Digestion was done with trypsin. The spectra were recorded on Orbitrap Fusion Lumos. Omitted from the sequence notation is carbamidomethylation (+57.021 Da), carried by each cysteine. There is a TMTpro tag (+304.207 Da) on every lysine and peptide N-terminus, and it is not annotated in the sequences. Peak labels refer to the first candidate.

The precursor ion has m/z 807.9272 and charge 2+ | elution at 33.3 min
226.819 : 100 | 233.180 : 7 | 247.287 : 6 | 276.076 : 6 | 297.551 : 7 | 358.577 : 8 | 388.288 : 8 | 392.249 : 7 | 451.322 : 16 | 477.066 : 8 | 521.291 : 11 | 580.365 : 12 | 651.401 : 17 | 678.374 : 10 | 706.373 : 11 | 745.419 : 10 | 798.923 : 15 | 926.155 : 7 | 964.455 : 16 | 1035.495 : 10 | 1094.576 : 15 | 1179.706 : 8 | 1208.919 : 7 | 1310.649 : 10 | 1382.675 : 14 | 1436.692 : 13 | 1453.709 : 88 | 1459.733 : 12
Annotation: 651.401: y3, 964.455: b6, 451.322: y1, 798.923: precursor-18(2+), 1094.576: y7, 580.365: y2, 521.291: b2, 706.373: b4, 1035.495: b7, 678.374: a4, 392.249: b1
Top hit: SQ(+0.98)GQEEAEK, probability 0.99
Chemical formula: C55[13C]14H113N13[15N]4O26; Calculated monoisotopic mass: 1613.8394 Da; Error: +0.3 ppm; Backbone bonds with an ion: 6 of 8; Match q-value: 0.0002; Residues the ladder does not order: G3-Q4